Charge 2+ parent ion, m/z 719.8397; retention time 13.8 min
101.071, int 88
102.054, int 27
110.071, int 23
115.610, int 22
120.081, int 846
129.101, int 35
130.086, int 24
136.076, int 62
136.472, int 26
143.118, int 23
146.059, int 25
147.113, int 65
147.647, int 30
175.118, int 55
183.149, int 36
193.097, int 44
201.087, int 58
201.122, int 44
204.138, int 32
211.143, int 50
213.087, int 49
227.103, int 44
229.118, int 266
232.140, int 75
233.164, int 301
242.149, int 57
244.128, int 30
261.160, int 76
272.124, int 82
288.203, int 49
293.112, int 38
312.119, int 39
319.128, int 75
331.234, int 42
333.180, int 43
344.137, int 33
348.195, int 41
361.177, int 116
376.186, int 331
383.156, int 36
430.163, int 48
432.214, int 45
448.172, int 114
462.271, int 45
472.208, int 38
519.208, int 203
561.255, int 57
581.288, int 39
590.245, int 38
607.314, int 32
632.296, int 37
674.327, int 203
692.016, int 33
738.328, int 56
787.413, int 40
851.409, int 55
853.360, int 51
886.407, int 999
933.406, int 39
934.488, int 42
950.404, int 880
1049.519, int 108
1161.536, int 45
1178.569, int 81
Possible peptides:
- LDFLPDMM[Oxidation]VEGR (prob. 55%)
- LDFLPDM[Oxidation]MVEGR (prob. 45%)
Marked peaks (top candidate):
102.05 imm E
120.08 imm F
175.12 y1
183.15 int(LP-CO)
201.12 a2
211.14 int(LP)
213.09 int(PD)
229.12 b2
232.14 y2
233.16 int(FL-CO)
261.16 int(FL)
376.19 b3
674.33 y6-CH4SO
738.33 y6
853.36 y7
886.41 y8-CH4SO
950.40 y8

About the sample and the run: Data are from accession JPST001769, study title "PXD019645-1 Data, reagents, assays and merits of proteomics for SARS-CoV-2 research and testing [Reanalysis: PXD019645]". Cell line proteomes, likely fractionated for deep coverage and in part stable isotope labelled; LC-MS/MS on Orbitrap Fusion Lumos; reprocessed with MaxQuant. The peptides come from proteins digested with trypsin. Acquired on Orbitrap Fusion Lumos.